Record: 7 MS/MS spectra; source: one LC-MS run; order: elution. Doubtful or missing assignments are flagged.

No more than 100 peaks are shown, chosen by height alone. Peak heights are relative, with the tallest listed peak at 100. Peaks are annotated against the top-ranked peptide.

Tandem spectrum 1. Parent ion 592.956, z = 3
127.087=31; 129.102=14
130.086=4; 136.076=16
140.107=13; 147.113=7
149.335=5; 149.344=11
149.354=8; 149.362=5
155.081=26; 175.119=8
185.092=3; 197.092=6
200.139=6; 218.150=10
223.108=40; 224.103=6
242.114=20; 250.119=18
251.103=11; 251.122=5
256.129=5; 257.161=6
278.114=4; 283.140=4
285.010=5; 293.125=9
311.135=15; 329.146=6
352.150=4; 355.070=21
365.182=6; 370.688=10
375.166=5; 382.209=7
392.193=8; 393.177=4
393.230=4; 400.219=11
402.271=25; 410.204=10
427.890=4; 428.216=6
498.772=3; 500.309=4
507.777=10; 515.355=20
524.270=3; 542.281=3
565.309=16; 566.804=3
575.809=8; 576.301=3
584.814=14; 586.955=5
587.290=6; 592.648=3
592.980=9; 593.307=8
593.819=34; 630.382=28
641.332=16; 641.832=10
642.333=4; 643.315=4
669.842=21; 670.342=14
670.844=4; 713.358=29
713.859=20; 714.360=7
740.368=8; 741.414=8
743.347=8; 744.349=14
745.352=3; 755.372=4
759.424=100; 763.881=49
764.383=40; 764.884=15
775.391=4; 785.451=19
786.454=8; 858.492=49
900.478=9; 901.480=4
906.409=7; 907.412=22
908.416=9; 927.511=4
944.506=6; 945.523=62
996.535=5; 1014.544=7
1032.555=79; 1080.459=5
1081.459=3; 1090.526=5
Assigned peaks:
136.08,imm. Y
175.12,y1
223.11,a2
224.10,internal-SGP-H2O
242.11,internal-SGP
251.10,b2
283.14,y5-H2O++
352.15,b3
392.19,y3-NH3
586.96,precursor-H2O+++
587.29,precursor-H2O+++ 13C
641.33,y12++
641.83,y12++ 13C
642.33,y12++ 13C2
669.84,y13++
670.34,y13++ 13C
670.84,y13++ 13C2
713.36,y14++
713.86,y14++ 13C
714.36,y14++ 13C2
755.37,y15-NH3++
763.88,y15++
764.38,y15++ 13C
764.88,y15++ 13C2
1090.53,b11-NH3
Interpretation: SYTSGPGSR[Methyl]ISSSSFSR - 0.35

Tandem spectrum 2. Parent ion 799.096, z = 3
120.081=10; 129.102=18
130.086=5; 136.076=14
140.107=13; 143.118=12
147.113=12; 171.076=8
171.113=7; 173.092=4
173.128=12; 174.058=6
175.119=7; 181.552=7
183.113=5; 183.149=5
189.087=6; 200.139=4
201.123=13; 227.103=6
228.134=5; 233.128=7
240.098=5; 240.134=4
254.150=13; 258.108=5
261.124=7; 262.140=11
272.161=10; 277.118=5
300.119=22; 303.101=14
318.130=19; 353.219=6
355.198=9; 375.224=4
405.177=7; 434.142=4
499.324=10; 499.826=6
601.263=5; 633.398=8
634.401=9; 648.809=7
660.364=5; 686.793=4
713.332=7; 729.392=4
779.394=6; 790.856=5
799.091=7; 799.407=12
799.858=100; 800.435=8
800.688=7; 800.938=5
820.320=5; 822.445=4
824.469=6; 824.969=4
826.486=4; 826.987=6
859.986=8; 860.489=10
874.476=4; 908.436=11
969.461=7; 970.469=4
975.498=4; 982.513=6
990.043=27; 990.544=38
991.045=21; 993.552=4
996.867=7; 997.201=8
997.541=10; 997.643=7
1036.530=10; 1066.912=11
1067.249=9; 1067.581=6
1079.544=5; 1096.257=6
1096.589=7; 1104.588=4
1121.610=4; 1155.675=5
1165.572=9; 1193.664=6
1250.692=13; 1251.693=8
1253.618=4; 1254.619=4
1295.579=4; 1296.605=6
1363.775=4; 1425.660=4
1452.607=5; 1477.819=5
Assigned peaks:
129.10,y1-H2O
130.09,y1-NH3
136.08,imm. Y
147.11,y1
171.08,b2-H2O
189.09,b2
254.15,internal-GPV
261.12,y2-NH3
300.12,b3-H2O
318.13,b3
799.09,precursor+++
824.47,y14++
824.97,y14++ 13C
859.99,y15++
860.49,y6
990.04,y17++
990.54,y17++ 13C
991.05,y17++ 13C2
1193.66,y9
1250.69,y10
1251.69,y10 13C
1363.78,y11
1477.82,y12
Interpretation: TSEVPYAGINIGPVHK[Propionyl]K[Propionyl]DVMK - 0.85
Bonds covered: 11 of 20; Order taken from the database: T1-S2, P5-Y6, G8-I9, P13-H15, K16-M20

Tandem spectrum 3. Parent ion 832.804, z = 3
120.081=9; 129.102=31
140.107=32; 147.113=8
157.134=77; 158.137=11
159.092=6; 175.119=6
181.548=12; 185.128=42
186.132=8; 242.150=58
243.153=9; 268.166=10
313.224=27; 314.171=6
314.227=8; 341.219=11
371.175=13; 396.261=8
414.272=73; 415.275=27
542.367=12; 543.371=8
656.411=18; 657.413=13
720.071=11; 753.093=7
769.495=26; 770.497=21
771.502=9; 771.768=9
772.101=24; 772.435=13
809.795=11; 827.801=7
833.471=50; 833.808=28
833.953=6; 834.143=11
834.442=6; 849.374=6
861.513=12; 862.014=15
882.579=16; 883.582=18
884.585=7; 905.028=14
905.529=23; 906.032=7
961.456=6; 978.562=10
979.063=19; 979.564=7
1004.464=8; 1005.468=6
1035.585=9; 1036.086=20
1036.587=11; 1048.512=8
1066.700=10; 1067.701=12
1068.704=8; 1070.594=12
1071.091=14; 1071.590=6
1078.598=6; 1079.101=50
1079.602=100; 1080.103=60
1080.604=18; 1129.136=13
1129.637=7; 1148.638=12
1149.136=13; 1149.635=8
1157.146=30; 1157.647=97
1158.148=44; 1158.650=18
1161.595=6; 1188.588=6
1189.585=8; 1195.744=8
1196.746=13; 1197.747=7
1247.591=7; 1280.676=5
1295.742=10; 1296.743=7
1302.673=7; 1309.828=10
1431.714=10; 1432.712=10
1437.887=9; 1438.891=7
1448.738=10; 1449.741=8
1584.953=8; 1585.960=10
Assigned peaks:
120.08,imm. F
129.10,y1-H2O
147.11,y1
157.13,a2
158.14,a2 13C
185.13,b2
186.13,b2 13C
242.15,b3
243.15,b3 13C
268.17,internal-PGL
313.22,a4
314.23,a4 13C
341.22,b4
396.26,y4-H2O
414.27,y4
415.28,y4 13C
542.37,y5
543.37,y5 13C
656.41,y6
657.41,y6 13C
769.50,y7
770.50,y7 13C
771.50,y7 13C2
882.58,y8
1066.70,y9
1067.70,y9 13C
1068.70,y9 13C2
1078.60,y18++
1188.59,b11
1189.59,b11 13C
1195.74,y10
Interpretation: ALGVSNFSHFQIEK[Propionyl]LLNKPGLK - 0.90
Bonds covered: 12 of 21; Order taken from the database: A1-L2, S5-Q11, P19-L21

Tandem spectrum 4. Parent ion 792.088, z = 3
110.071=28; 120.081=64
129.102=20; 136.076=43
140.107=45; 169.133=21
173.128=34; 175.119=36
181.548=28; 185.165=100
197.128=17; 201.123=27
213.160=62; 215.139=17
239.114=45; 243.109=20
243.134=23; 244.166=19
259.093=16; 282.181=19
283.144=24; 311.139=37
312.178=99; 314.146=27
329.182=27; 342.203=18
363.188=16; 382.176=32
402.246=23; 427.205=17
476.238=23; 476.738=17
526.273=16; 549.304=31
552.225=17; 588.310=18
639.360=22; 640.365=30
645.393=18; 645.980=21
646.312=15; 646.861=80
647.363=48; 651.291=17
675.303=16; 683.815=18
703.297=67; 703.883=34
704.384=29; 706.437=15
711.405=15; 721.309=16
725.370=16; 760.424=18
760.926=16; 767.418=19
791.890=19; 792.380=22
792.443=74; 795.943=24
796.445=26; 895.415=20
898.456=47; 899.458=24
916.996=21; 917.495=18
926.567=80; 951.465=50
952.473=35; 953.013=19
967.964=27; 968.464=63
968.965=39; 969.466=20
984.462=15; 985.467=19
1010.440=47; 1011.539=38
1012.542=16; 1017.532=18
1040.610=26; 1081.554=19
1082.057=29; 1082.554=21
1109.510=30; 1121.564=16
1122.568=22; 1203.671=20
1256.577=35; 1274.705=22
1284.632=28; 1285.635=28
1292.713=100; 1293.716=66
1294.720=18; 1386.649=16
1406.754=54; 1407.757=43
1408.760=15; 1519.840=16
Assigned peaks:
110.07,imm. H
175.12,y1
185.17,a2
213.16,b2
312.18,y2
314.15,internal-ANQ
342.20,b3
427.21,y3
526.27,y4
639.36,y5
646.86,y10++
647.36,y10++ 13C
703.88,y11++
704.38,y11++ 13C
760.42,y12++
760.93,y12++ 13C
767.42,y6
795.94,y13++
796.45,y13++ 13C
898.46,y7
899.46,y7 13C
917.00,y15++
917.50,y15++ 13C
1011.54,y8
1012.54,y8 13C
1081.55,y18++
1082.06,y18++ 13C
1082.55,y18++ 13C2
1274.71,y10-H2O
1292.71,y10
1293.72,y10 13C
1294.72,y10 13C2
1406.75,y11
1407.76,y11 13C
1408.76,y11 13C2
1519.84,y12
Interpretation: VLEEANQAINPK[Propionyl]LMQLVDHR - 0.85
Bonds covered: 15 of 19; Order taken from the database: V1-L2, E4-A5, N6-Q7, P11-K12

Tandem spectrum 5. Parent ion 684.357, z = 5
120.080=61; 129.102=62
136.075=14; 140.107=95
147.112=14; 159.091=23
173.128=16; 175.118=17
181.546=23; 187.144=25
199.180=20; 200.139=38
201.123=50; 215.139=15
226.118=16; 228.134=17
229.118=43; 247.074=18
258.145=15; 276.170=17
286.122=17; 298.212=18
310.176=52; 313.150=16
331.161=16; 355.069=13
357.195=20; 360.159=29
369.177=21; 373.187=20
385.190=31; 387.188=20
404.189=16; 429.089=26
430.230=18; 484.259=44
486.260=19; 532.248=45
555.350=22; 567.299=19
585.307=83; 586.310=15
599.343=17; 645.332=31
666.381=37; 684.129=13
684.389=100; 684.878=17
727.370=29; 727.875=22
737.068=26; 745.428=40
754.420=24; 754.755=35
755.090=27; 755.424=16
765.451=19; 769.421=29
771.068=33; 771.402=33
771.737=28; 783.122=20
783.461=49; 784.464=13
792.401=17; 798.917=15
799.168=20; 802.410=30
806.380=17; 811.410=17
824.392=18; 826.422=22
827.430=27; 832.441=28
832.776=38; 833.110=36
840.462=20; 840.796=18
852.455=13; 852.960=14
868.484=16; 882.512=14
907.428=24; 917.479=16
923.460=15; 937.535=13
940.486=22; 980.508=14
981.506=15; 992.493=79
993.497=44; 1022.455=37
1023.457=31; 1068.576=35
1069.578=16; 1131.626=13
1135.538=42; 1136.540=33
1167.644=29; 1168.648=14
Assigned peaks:
120.08,imm. F
129.10,y1-H2O
136.08,imm. Y
147.11,y1
159.09,imm. W
200.14,a2
228.13,b2
310.18,y2
369.18,internal-EKE-H2O
387.19,internal-EKE
404.19,b8-NH3++
486.26,internal-DSVK[Propionyl]
727.37,y11++
727.88,y11++ 13C
771.07,y19+++
771.40,y19+++ 13C
771.74,y19+++ 13C2
806.38,b8-H2O
824.39,b8
826.42,b15++
827.43,y13++
832.44,y20+++
832.78,y20+++ 13C
833.11,y20+++ 13C2
917.48,b17-H2O++
923.46,b9
992.49,y8
993.50,y8 13C
Interpretation: NIIHGSDSVK[Propionyl]SAEKEISLWFKPEELVDYK - 0.20; NIIHGSDSVKSAEK[Propionyl]EISLWFKPEELVDYK - 0.15
Localization is not certain.

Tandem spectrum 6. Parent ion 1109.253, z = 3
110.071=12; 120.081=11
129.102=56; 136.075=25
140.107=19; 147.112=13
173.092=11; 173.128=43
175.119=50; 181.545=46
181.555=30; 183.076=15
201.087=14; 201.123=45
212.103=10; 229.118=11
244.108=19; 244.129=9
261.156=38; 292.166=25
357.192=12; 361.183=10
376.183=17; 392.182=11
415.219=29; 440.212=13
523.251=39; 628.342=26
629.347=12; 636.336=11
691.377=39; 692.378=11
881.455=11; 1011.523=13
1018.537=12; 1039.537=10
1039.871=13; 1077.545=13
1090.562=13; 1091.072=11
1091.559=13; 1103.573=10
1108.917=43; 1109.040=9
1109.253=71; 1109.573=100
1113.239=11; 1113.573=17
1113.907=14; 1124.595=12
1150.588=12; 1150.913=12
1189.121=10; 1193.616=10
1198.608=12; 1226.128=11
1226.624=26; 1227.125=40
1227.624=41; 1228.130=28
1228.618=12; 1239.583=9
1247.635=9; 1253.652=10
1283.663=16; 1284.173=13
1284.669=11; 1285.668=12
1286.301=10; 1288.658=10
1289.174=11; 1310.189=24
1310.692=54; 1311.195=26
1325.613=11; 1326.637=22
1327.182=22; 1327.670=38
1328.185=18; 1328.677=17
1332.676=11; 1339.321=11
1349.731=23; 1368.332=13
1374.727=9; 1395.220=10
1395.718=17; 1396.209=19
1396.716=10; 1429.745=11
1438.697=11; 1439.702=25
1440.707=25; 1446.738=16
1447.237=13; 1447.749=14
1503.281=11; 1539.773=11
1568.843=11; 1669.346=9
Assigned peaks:
110.07,imm. H
120.08,imm. F
129.10,y1-H2O
136.08,imm. Y
147.11,y1
173.13,a2
201.12,b2
244.13,y2-NH3
261.16,y2
376.18,y3
415.22,b4
440.21,internal-PNLD
523.25,y4
636.34,y5
1011.52,b17++
1077.55,y9
1108.92,precursor+++
1109.25,precursor+++ 13C
1124.60,b19++
1288.66,b22++
1310.19,y22++
1310.69,y22++ 13C
1311.20,y22++ 13C2
1568.84,y13
Interpretation: SIVDYKPNLDLLEQQHQLIQEALIFDNK with an M+1 precursor - 0.85
Bonds covered: 12 of 27; Order taken from the database: S1-I2, V3-D4, Y5-K6, P7-Q15, H16-Q17, Q20-A22

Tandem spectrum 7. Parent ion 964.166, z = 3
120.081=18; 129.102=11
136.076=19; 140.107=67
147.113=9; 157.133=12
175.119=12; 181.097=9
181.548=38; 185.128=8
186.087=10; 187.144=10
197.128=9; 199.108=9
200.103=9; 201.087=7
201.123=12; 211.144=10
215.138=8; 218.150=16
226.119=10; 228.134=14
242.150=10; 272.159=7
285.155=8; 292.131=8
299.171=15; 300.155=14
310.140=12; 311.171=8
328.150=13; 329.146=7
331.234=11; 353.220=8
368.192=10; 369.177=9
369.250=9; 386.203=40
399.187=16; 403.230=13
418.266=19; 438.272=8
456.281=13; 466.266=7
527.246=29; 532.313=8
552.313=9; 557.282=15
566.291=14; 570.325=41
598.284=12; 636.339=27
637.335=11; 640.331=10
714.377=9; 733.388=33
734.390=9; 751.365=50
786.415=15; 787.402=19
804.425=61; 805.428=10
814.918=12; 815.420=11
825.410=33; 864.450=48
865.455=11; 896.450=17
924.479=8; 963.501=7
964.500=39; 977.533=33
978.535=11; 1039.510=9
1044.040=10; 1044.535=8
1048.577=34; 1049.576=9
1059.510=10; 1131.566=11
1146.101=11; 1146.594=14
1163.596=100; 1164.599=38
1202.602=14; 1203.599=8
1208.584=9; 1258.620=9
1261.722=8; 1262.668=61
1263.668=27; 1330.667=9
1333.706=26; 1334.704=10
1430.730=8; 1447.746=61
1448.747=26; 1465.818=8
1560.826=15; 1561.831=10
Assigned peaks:
129.10,y1-H2O
136.08,imm. Y
147.11,y1
157.13,internal-AL-CO
181.10,internal-PT-H2O
185.13,internal-AL
186.09,internal-NA
199.11,internal-PT
200.10,internal-AQ
201.09,internal-EA
201.12,y2-NH3
218.15,y2
228.13,internal-LN
242.15,internal-QL
272.16,internal-SK[Propionyl]
285.16,internal-NAV
299.17,internal-LNA
300.16,internal-DAL
310.14,internal-PTE-H2O
328.15,internal-PTE
329.15,internal-EAQ
331.23,y3
368.19,b3-H2O
369.18,b3-NH3
369.25,internal-K[Propionyl]K[Propionyl]
386.20,b3
399.19,internal-APTE
418.27,y4
438.27,internal-SK[Propionyl]K[Propionyl]-H2O
456.28,internal-SK[Propionyl]K[Propionyl]
527.25,internal-PTEAQ
532.31,internal-K[Propionyl]K[Propionyl]Y
552.31,b4-H2O
557.28,b9-H2O++
566.29,b9++
570.33,b4
636.34,y6
640.33,internal-PTEAQL
733.39,b5
734.39,b5 13C
751.37,y7
786.42,b6-H2O
787.40,b6-NH3
804.43,b6
805.43,b6 13C
814.92,b14++
815.42,b14++ 13C
864.45,y8
865.46,y8 13C
977.53,y9
978.54,y9 13C
1044.04,y20++
1044.54,y20++ 13C
1048.58,y10
1049.58,y10 13C
1131.57,b9
1163.60,y11
1164.60,y11 13C
1202.60,b10
1203.60,b10 13C
1262.67,y12
1263.67,y12 13C
1330.67,b11
1333.71,y13
1334.70,y13 13C
1430.73,y14-NH3
1447.75,y14
1448.75,y14 13C
1560.83,y15
1561.83,y15 13C
Interpretation: NSK[Propionyl]K[Propionyl]YAPTEAQLNAVDALIDSMSLAK - 0.90
Bonds covered: 20 of 25; Order taken from the database: N1-K3, P7-E9, S21-M22

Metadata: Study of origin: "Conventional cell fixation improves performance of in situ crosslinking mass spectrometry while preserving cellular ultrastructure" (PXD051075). Species listed for the study: Escherichia coli and Homo sapiens. The study tests whether pre-fixing cells with 4% formaldehyde, optionally followed by Triton X-100 permeabilization, preserves cell structure and improves in situ protein labeling and crosslinking for crosslinking mass spectrometry. These runs are monovalent NHS-ester labeling experiments in A549 lung carcinoma cells, comparing live cells with formaldehyde-fixed and fixed plus permeabilized cells, to measure the percent of the proteome labeled. Experimental condition: strain: A549; material: cells; treatment: 4% formaldehyde fixation; dose: 1 mM labeling reagent; time: 30 min labeling; medium: Ham's F-12K with 10% FBS. The protease here was trypsin. MS instrument: Orbitrap Eclipse | fragmentation: HCD.